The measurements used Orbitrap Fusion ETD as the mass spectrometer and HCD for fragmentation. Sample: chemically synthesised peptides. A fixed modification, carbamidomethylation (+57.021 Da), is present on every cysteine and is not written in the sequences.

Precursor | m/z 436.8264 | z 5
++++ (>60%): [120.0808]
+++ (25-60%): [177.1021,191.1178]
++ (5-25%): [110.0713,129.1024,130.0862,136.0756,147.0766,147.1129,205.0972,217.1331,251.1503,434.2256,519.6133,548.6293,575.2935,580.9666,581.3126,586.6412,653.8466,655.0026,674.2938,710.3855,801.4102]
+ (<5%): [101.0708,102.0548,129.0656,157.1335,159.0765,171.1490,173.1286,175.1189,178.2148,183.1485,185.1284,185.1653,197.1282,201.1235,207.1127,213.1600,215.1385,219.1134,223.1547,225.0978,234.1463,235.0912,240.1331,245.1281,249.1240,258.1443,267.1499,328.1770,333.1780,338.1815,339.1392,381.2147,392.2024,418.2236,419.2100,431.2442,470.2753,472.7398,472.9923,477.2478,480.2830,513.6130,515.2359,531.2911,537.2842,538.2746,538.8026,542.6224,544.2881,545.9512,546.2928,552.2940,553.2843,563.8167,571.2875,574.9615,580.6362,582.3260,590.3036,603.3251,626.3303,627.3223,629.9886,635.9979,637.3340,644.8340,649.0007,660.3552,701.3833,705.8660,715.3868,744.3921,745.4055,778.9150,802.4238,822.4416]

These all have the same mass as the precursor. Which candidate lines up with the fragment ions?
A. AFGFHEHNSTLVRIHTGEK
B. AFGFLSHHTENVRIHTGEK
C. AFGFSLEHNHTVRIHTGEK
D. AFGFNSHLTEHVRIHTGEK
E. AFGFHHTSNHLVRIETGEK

Final answer: D, AFGFNSHLTEHVRIHTGEK.

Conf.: 99%
Annotation: [(147.1129, "y1"), (333.1780, "y3"), (434.2256, "y4"), (571.2875, "y5"), (470.2753, "y8^2"), (538.8026, "y9^2"), (603.3251, "y10^2"), (653.8466, "y11^2"), (710.3855, "y12^2"), (778.9150, "y13^2"), (519.6133, "y13^3"), (822.4416, "y14^2"), (548.6293, "y14^3"), (586.6412, "y15^3"), (219.1134, "b2"), (537.2842, "b14^3"), (129.1024, "y1-H2O"), (130.0862, "y1-NH3"), (258.1443, "y2-H2O"), (553.2843, "y5-H2O"), (644.8340, "y11-H2O^2"), (701.3833, "y12-H2O^2"), (191.1178, "a2"), (159.0765, "internal TG"), (177.1021, "internal FG-CO"), (197.1282, "internal LT-H2O"), (205.0972, "internal FG"), (215.1385, "internal LT"), (223.1547, "internal HL-CO"), (225.0978, "internal SH"), (251.1503, "internal HL"), (338.1815, "internal SHL"), (339.1392, "internal NSH"), (102.0548, "imm. E"), (110.0713, "imm. H"), (120.0808, "imm. F")]